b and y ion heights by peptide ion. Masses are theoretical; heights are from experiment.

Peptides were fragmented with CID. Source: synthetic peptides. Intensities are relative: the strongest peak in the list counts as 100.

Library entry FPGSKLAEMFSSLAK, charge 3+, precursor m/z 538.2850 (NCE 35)
(218.15,8) <y2>;
(245.13,1) <b2>;
(253.15,2) <y5^2+>;
(259.14,2) <b5^2+>;
(315.68,4) <b6^2+>;
(326.69,12) <y6^2+>;
(331.23,8) <y3>;
(351.20,27) <b7^2+>;
(389.18,6) <b4>;
(392.21,29) <y7^2+>;
(415.72,60) <b8^2+>;
(418.27,33) <y4>;
(456.73,13) <y8^2+>;
(481.24,74) <b9^2+>;
(492.25,16) <y9^2+>;
(505.30,59) <y5>;
(517.28,12) <b5>;
(548.79,3) <y10^2+>;
(554.78,38) <b10^2+>;
(598.29,18) <b11^2+>;
(612.84,3) <y11^2+>;
(630.36,23) <b6>;
(641.81,6) <b12^2+>;
(652.37,100) <y6>;
(656.35,3) <y12^2+>;
(684.86,7) <y13^2+>;
(698.35,12) <b13^2+>;
(701.40,22) <b7>;
(733.39,26) <y14^2+>;
(783.41,37) <y7>;
(830.44,28) <b8>;
(912.45,17) <y8>;
(961.48,7) <b9>;
(983.49,3) <y9>

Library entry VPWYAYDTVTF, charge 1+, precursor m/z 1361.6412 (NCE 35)
(617.31,13) <b5>;
(745.34,8) <y6>;
(780.37,11) <b6>;
(816.38,4) <y7>;
(895.40,28) <b7>;
(979.44,7) <y8>;
(996.45,40) <b8>;
(1095.51,100) <b9>;
(1165.52,6) <y9>;
(1196.56,17) <b10>;
(1262.57,4) <y10>

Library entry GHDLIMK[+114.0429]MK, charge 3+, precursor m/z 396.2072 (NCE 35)
(147.11,5) <y1>;
(195.09,3) <b2>;
(260.65,9) <y3^2+>;
(268.64,8) <b5^2+>;
(278.15,33) <y2>;
(310.11,5) <b3>;
(326.17,37) <y4^2+>;
(334.17,12) <b6^2+>;
(382.71,2) <y5^2+>;
(423.20,29) <b4>;
(439.25,2) <y6^2+>;
(455.23,38) <b7^2+>;
(496.77,2) <y7^2+>;
(520.29,70) <y3>;
(536.28,100) <b5>;
(565.30,9) <y8^2+>;
(651.33,43) <y4>;
(667.32,11) <b6>;
(764.42,1) <y5>

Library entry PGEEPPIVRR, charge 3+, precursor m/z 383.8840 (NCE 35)
(155.08,4) <b2>;
(175.12,3) <y1>;
(284.12,4) <b3>;
(320.72,2) <y5^2+>;
(369.24,70) <y6^2+>;
(413.17,12) <b4>;
(430.29,2) <y3>;
(433.76,8) <y7^2+>;
(488.27,1) <b9^2+>;
(498.29,23) <y8^2+>;
(510.22,2) <b5>;
(526.80,100) <y9^2+>

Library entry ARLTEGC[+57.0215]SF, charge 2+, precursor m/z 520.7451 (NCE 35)
(166.09,35) <y1>;
(228.15,10) <b2>;
(253.12,62) <y2>;
(341.23,6) <b3>;
(394.69,7) <b7^2+>;
(413.15,10) <y3>;
(438.21,70) <b8^2+>;
(442.28,28) <b4>;
(470.17,20) <y4>;
(485.23,4) <y8^2+>;
(571.32,45) <b5>;
(599.21,20) <y5>;
(628.34,14) <b6>;
(700.26,7) <y6>;
(788.37,100) <b7>;
(813.34,18) <y7>;
(875.40,82) <b8>

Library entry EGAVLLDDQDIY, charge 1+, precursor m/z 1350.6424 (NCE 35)
(470.26,2) <b5>;
(538.25,3) <y4>;
(583.34,7) <b6>;
(698.37,9) <b7>;
(768.30,3) <y6>;
(813.40,16) <b8>;
(881.39,8) <y7>;
(941.46,14) <b9>;
(994.47,12) <y8>;
(1056.48,59) <b10>;
(1093.54,3) <y9>;
(1164.58,1) <y10>;
(1169.57,100) <b11>